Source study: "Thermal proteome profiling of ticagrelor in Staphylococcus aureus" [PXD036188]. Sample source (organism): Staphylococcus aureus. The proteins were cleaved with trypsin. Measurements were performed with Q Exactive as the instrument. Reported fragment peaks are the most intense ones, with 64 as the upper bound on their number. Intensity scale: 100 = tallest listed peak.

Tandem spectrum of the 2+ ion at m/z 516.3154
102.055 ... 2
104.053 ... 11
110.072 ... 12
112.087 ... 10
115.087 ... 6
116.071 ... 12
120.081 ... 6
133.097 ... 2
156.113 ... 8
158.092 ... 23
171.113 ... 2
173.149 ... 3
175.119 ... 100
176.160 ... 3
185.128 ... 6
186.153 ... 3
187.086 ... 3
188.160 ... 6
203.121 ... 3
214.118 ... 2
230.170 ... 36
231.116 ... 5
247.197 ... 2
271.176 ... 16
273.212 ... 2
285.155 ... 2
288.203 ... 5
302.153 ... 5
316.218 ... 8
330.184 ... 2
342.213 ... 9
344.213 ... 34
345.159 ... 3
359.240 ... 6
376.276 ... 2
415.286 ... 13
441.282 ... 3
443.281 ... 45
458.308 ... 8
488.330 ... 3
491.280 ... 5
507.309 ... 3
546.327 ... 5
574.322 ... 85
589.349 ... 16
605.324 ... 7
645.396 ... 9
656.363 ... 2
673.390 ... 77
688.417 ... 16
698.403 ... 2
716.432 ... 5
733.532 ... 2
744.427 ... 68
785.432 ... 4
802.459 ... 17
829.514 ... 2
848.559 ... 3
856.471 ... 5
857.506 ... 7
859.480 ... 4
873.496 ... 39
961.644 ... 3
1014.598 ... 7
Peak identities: {"104.053": "M immonium", "112.087": "R-NH3 immonium", "158.092": "y1-NH3", "171.113": "internal-VA", "175.119": "y1", "185.128": "internal-AL", "203.121": "internal-VM-CO", "230.170": "intact tag", "231.116": "internal-VM", "271.176": "y2-NH3", "288.203": "y2", "302.153": "internal-MVA", "316.218": "a1", "330.184": "internal-VMV", "342.213": "y3-NH3", "344.213": "b1", "359.240": "y3", "415.286": "a2", "441.282": "y4-NH3", "443.281": "b2", "458.308": "y4", "507.309": "precursor-H2O^2", "546.327": "a3", "574.322": "b3", "589.349": "y5", "645.396": "a4", "656.363": "b4-NH3", "673.390": "b4", "688.417": "y6", "716.432": "a5", "744.427": "b5", "829.514": "a6", "857.506": "b6"}
Best candidate: [TMT6plex]-NVMVALR
Posterior probability: 99%
PTMs: a TMT 6/10/11-plex tag on the N-terminus
Elemental formula: C42[13C]4H83N12[15N]O11S
Explained intensity: 78%
Backbone bonds with an ion: 6 of 6
From protein: Formate--tetrahydrofolate ligase (fhs, Q99TD2)
Position in protein: 88-94
Species: Staphylococcus aureus
Neutral mass: 1030.616 Da
Residues the ladder does not order: none